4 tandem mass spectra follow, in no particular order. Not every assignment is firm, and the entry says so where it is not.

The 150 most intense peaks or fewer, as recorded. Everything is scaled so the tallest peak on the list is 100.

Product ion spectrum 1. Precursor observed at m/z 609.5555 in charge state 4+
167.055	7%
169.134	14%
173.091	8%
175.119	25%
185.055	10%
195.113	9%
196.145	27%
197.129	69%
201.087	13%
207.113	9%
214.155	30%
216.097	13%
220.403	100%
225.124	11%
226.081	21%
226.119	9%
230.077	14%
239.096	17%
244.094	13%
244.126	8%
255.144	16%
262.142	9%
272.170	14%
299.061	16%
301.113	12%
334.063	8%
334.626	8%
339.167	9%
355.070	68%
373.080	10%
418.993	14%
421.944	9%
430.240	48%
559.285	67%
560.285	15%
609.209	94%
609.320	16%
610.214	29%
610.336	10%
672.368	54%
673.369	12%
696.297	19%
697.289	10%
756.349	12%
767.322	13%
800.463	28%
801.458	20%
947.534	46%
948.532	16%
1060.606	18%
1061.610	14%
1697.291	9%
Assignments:
175.12,y1
272.17,y2
430.24,y4
559.29,y5
672.37,y6
800.46,y7
947.53,y8
1060.61,y9
255.14,y2-NH3
207.11,y4-NH3 2+
225.12,b2-NH3
339.17,b3-NH3
696.30,b6-H2O
697.29,b6-NH3
767.32,b7-H2O
214.16,a2
173.09,internal AE-CO
201.09,internal AE
216.10,internal NE-CO
226.08,internal NE-H2O
230.08,internal ND
244.09,internal NE
301.11,internal NDA
560.29,y5 M+1
673.37,y6 M+1
948.53,y8 M+1
1061.61,y9 M+1
Candidate peptides:
  QINENDAEAM(ox)NKIFKIEGTPR isolated at M+1 0.80
  QINENDAEAM(ox)N(deam)KIFKIEGTPR 0.10
Precursor neutral mass: 2434.193 Da (M+1 peak)

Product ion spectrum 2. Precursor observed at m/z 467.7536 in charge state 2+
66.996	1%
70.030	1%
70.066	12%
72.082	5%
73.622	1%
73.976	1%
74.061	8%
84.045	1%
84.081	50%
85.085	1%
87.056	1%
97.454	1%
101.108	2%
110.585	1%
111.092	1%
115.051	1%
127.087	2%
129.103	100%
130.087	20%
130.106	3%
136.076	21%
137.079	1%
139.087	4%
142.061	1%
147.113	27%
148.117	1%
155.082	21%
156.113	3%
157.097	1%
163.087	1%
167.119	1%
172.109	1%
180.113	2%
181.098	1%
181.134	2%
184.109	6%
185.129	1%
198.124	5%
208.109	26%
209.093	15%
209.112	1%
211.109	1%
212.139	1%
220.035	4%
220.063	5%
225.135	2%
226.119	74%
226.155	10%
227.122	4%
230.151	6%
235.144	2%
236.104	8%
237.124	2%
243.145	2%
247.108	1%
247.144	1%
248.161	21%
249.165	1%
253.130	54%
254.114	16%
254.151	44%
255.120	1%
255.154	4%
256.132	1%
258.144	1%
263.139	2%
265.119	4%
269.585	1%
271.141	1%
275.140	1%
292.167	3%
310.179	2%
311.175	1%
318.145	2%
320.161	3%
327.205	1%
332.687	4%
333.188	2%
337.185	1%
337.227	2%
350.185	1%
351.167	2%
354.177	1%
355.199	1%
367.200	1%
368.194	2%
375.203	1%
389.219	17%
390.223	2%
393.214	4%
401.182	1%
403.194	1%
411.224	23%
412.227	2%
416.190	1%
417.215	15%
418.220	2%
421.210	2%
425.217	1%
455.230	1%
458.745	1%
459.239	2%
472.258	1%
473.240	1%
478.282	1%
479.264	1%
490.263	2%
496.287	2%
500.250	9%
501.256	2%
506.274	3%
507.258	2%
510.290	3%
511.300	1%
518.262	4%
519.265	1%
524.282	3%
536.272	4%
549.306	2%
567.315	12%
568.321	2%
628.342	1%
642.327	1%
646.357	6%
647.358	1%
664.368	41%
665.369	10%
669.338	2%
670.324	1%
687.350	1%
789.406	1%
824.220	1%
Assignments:
147.11,y1
248.16,y2
411.22,y3
510.29,y4
567.32,y5
664.37,y6
332.69,y6 2+
271.14,b2
368.19,b3
425.22,b4
524.28,b5
687.35,b6
129.10,y1-H2O
130.09,y1-NH3
230.15,y2-H2O
393.21,y3-H2O
549.31,y5-H2O
646.36,y6-H2O
253.13,b2-H2O
254.11,b2-NH3
350.19,b3-H2O
351.17,b3-NH3
506.27,b5-H2O
507.26,b5-NH3
669.34,b6-H2O
670.32,b6-NH3
115.05,a1
243.15,a2
496.29,a5
458.75,p-H2O 2+
459.24,p-NH3 2+
254.15,internal PGV
320.16,internal GVY
417.22,internal PGVY
421.21,internal GVYT
518.26,internal PGVYT
70.07,Imm-P
72.08,Imm-V
74.06,Imm-T
84.08,Imm-K-NH3
87.06,Imm-N
101.11,Imm-K
136.08,Imm-Y
85.09,Imm-K-NH3 M+1
130.11,y1-H2O M+1
137.08,Imm-Y M+1
148.12,y1 M+1
249.17,y2 M+1
255.12,b2-NH3 M+1
255.15,internal PGV M+1
333.19,y6 2+ M+1
412.23,y3 M+1
418.22,internal PGVY M+1
519.27,internal PGVYT M+1
568.32,y5 M+1
647.36,y6-H2O M+1
665.37,y6 M+1
Candidate peptides:
  (fo)-NKPGVYTK 0.90
Bond coverage: 6 of 7
Precursor neutral mass: 933.493 Da
Order not shown by the fragments: N1-K2

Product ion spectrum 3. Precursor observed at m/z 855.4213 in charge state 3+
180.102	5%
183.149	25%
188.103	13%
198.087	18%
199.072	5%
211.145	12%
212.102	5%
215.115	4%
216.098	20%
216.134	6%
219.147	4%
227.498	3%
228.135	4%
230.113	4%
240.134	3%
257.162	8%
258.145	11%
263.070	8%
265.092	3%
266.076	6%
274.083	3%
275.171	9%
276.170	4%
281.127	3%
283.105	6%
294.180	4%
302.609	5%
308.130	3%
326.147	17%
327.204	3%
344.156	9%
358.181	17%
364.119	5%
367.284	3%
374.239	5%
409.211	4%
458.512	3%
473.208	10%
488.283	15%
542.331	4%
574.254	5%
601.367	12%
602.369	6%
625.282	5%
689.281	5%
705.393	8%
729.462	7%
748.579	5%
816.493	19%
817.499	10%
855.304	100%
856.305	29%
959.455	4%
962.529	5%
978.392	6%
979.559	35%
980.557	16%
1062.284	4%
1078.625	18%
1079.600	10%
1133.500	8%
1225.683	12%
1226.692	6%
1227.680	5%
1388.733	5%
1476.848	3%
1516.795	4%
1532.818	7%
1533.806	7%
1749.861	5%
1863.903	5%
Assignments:
275.17,y2
374.24,y3
488.28,y4
601.37,y5
729.46,y6
816.49,y7
979.56,y8
1078.63,y9
1225.68,y10
1532.82,y13
216.10,b2
344.16,b3
257.16,y2-H2O
258.15,y2-NH3
962.53,y8-NH3
198.09,b2-H2O
199.07,b2-NH3
326.15,b3-H2O
188.10,a2
183.15,internal PI-CO
211.15,internal PI
212.10,internal TQ-H2O
216.13,internal SK
228.14,internal LN
230.11,internal TQ
327.20,internal LNV
358.18,internal PIM(ox)
602.37,y5 M+1
817.50,y7 M+1
980.56,y8 M+1
1226.69,y10 M+1
Candidate peptides:
  NTQPIM(ox)NTN(deam)GSYFVYSKLNVQK isolated at M+1 0.70
  NTQPIM(ox)N(deam)TNGSYFVYSKLNVQK isolated at M+1 0.15
Precursor neutral mass: 2563.242 Da (M+1 peak)

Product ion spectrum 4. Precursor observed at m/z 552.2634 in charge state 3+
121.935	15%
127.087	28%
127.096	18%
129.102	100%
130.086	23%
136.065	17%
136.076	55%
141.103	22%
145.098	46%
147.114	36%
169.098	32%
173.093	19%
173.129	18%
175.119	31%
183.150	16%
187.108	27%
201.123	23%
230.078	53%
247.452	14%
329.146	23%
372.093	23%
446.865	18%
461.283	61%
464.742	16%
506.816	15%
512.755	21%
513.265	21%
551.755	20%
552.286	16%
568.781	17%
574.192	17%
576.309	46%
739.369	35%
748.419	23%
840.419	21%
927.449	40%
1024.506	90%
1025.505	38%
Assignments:
175.12,y1
461.28,y4
576.31,y5
739.37,y6
840.42,y7
927.45,y8
1024.51,y9
512.76,y9 2+
173.09,b2
145.10,a2
230.08,internal ND
329.15,internal NDV
136.08,Imm-Y
1025.51,y9 M+1
Candidate peptides:
  ATNDVEPSTYDSKAR isolated at M+1 0.99
Bond coverage: 8 of 14
Precursor neutral mass: 1653.768 Da (M+1 peak)
Order not shown by the fragments: A1-T2, N3-E6, S12-A14

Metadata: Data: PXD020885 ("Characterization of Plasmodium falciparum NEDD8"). Source organism: Saccharomyces cerevisiae. The sample: strain: BY4741; material: anti-HA immunoprecipitate of cell lysate; genotype: rub1 deletion expressing HA-tagged yeast Rub1; treatment: anti-HA immunoprecipitation; medium: YPD; extract: in-gel tryptic digest. Protease: trypsin. Peptides were fragmented with HCD and the spectra were recorded on Q Exactive HF.